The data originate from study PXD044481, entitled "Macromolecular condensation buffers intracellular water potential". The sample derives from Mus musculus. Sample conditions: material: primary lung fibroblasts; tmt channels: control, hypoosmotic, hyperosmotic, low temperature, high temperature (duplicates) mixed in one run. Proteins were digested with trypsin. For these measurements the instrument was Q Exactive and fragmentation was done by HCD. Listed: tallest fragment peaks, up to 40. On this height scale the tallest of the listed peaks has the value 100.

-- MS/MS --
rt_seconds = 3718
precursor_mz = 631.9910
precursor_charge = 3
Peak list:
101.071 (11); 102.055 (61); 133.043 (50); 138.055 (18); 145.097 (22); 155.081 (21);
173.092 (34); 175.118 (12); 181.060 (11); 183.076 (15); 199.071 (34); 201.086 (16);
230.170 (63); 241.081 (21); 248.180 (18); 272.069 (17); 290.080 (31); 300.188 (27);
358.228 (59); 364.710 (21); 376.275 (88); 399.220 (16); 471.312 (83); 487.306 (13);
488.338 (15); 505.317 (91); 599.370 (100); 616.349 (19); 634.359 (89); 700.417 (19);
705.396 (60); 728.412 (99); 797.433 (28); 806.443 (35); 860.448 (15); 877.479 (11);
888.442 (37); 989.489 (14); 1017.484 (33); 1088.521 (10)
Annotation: 376.275 y1 | 505.317 y2 | 634.359 y3 | 705.396 y4 | 806.443 y5 | 877.479 y6 | 358.228 b1 | 471.312 b2 | 599.370 b3 | 728.412 b4 | 888.442 b5 | 1017.484 b6 | 1088.521 b7 | 487.306 y2-H2O | 616.349 y3-H2O | 860.448 y6-NH3 | 989.489 y7-NH3 | 700.417 a4 | 145.097 int AT-CO | 155.081 int AT-H2O | 173.092 int AT | 183.076 int EA-H2O | 201.086 int EA | 272.069 int EC[Carbamidomethyl]-H2O | 290.080 int EC[Carbamidomethyl] | 101.071 immonium Q | 102.055 immonium E | 133.043 immonium C(cam) | 230.170 intact tag
Best hit: [TMT6plex]-QLQEC[Carbamidomethyl]EATAEEK[TMT6plex] (prob. 0.99)
Modified residues: a TMT 6/10/11-plex tag on the N-terminus, carbamidomethylation on C5 and a TMT 6/10/11-plex tag on K12 | Precursor mass error: -2.3 ppm | Bond coverage: 11 of 11 | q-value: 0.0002